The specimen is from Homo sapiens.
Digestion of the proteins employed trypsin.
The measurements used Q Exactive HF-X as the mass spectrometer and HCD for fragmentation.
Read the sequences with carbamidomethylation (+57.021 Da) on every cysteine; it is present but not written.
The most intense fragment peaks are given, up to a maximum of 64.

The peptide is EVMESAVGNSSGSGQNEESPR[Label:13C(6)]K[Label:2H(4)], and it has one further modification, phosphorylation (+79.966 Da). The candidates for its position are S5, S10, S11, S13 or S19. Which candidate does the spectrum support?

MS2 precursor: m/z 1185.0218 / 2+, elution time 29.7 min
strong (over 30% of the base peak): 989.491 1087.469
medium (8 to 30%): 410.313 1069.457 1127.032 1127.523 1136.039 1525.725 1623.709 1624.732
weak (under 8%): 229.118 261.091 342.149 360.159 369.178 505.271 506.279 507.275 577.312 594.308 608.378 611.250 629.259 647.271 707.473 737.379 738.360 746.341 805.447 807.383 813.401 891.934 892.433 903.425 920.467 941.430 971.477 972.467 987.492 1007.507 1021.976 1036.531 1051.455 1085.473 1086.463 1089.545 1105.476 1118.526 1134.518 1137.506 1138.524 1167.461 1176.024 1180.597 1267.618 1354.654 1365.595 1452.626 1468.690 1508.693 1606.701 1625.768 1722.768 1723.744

The signal assigned to y4 at 577.312 and y9 at 1134.518 is compatible with S19 and not with S13. There is a fit between y4 at 577.312 and y9 at 1134.518 and S19, and none between y4 at 577.312 and y9 at 1134.518 and S11. y4 at 577.312, y9 at 1134.518 and y12 at 1365.595 will fit S19 but will not fit S10. The site is S19, and the peptide is written EVMESAVGNSSGSGQNEES[Phospho]PR[Label:13C(6)]K[Label:2H(4)].

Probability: 99%
Annotated peaks: {"prec-98^2": 1136.039, "y15-98": 1525.725, "y3": 410.313, "y15": 1623.709, "b6": 647.271, "prec-18^2": 1176.024, "b6-18": 629.259, "b2": 229.118, "y13": 1452.626, "y14-98": 1468.690, "y16": 1722.768, "y13-98": 1354.654, "y12-98": 1267.618, "b3-18": 342.149, "y4": 577.312, "y18-98^2+i": 892.433, "y12": 1365.595, "y11-98": 1180.597, "y5-98": 608.378, "b7": 746.341, "y20-98^2": 1021.976, "y9": 1134.518, "y18-98^2": 891.934, "b3": 360.159}